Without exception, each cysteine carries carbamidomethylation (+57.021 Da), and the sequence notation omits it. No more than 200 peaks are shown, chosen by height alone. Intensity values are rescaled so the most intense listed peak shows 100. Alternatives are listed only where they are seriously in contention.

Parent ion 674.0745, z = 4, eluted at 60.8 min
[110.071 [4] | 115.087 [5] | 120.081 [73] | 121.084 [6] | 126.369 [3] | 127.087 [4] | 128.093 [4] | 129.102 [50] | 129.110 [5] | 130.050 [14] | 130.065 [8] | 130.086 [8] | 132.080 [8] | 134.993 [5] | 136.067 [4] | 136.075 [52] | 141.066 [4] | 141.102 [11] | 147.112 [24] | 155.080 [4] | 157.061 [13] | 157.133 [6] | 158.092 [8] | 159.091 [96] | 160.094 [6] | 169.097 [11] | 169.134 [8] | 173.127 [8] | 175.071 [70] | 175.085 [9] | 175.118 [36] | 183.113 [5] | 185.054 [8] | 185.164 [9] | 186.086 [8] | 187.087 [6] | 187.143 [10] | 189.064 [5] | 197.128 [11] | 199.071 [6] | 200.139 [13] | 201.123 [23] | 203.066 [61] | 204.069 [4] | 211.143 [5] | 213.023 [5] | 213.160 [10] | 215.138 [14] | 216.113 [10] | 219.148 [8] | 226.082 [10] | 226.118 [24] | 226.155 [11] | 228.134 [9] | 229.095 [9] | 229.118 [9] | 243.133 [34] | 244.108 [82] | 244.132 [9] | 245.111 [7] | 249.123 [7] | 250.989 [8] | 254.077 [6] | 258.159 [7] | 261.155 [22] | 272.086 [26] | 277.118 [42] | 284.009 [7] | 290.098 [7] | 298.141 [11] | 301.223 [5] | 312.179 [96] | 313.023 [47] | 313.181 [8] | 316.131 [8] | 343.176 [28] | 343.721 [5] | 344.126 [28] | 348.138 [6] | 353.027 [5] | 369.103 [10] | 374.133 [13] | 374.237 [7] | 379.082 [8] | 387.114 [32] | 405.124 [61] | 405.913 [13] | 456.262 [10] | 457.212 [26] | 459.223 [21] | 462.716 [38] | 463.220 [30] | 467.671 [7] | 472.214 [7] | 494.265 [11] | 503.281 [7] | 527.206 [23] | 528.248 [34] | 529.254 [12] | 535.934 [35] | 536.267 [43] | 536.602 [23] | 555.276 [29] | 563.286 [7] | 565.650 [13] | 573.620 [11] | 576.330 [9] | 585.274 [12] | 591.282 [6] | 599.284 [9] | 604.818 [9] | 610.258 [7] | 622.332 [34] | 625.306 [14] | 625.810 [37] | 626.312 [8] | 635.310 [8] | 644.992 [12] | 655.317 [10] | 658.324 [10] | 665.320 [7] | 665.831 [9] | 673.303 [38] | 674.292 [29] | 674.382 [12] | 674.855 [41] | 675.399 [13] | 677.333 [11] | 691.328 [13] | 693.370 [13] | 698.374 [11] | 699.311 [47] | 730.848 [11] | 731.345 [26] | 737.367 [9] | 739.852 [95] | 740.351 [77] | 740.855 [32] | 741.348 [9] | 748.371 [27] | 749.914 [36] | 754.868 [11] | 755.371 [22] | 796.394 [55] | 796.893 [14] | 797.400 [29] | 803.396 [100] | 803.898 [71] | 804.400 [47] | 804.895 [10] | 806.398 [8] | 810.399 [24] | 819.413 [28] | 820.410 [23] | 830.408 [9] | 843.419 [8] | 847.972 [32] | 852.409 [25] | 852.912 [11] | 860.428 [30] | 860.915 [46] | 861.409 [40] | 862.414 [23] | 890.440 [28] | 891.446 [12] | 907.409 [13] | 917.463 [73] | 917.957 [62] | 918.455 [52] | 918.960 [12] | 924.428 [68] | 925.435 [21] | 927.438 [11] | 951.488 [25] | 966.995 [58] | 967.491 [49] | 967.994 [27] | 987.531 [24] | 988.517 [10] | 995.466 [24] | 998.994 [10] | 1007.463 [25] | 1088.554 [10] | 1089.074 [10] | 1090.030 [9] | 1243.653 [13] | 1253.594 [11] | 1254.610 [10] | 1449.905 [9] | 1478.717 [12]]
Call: DSSDIGWVLELPKEEAPQNGTDHR (99%)
Chemical formula: C115H177N33O42 | Explained intensity: 48% | Backbone bonds with an ion: 17 of 23 | From protein: Protein FAM83G (FAM83G, A6ND36) | Organism: Homo sapiens | Residues the ladder does not order: D1-S2, G6-W7, K13-E15, P17-Q18, T21-D22
Interpreted peaks: 110.071 Imm-H, 141.102 int. AP-CO, 158.092 y1-NH3, 159.091 Imm-W, 160.094 Imm-W 13C, 169.097 int. AP, 175.071 a2, 175.118 y1, 185.054 b2-H2O, 185.164 int. VL-CO, 201.123 int. DI-CO, 203.066 b2, 204.069 b2 13C, 211.143 int. LP, 213.160 int. VL, 215.138 int. LE-CO, 216.113 int. GW-CO, 226.118 int. PQ, 226.155 int. PK, 229.118 int. DI, 243.133 int. LE, 244.108 int. GW, 245.111 int. GW 13C, 272.086 b3-H2O, 290.098 b3, 298.141 int. EAP, 312.179 y2, 313.181 y2 13C, 343.176 int. GWV, 387.114 b4-H2O, 405.124 b4, 456.262 int. IGWV, 462.716 y8 2+, 463.220 y8 2+ 13C, 528.248 y4, 529.254 y4 13C, 555.276 int. PKEEA, 585.274 y5, 644.992 y17 3+, 691.328 y12 2+, 699.311 y6, 730.848 y13-H2O 2+, 731.345 y13-NH3 2+, 739.852 y13 2+, 740.351 y13 2+ 13C, 740.855 y13 2+ 13C2, 796.394 y14 2+, 796.893 y14 2+ 13C, 852.409 y15-NH3 2+, 852.912 y15-NH3 2+ 13C, 860.915 y15 2+, 907.409 y8-NH3, 917.463 y16 2+, 917.957 y16 2+ 13C, 918.455 y16 2+ 13C2, 918.960 y16 2+ 13C3, 924.428 y8, 925.435 y8 13C, 966.995 y17 2+, 967.491 y17 2+ 13C, 967.994 y17 2+ 13C2, 995.466 y9, 1088.554 y19 2+, 1478.717 y13

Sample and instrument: Species sampled: Homo sapiens. Digestion was done with trypsin. Fragmented by HCD.